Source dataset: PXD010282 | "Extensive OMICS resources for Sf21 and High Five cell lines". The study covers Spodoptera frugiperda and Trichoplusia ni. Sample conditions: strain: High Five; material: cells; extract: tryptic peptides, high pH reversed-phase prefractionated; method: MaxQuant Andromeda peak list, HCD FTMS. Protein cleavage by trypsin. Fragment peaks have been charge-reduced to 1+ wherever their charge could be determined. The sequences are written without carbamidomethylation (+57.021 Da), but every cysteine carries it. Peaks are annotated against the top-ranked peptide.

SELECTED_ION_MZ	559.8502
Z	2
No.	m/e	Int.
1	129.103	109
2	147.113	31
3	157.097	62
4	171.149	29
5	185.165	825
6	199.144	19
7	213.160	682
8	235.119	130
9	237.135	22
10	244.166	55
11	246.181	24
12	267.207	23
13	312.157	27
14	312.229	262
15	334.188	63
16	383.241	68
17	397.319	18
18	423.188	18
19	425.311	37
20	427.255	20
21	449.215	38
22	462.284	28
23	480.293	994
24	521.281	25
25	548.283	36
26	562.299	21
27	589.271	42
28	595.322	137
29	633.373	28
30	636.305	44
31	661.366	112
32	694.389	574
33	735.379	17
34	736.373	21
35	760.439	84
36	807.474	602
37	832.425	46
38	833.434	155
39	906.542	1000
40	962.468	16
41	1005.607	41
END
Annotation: 906.54 (y8), 480.29 (y4), 185.17 (a2), 213.16 (b2), 807.47 (y7), 694.39 (y6), 312.23 (b3), 595.32 (y5), 235.12 (internal PH), 129.10 (y1-H2O), 383.24 (y3), 334.19 (internal PHV), 1005.61 (y9), 449.22 (internal VDPH), 425.31 (b4), 147.11 (y1), 171.15 (internal VV-CO), 462.28 (y4-H2O), 312.16 (internal VDP), 246.18 (y2), 237.14 (internal HV), 427.26 (internal VIVD), 199.14 (internal VV), 397.32 (a4)
Ranked matches:
- LVVIVDPHVK, 0.99
PTMs: none; Error: -0.1 ppm; Matched intensity: 88%; Bonds covered: 9 of 9; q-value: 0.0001; Precursor neutral mass: 1117.686 Da; Order not fixed by the main ion series: none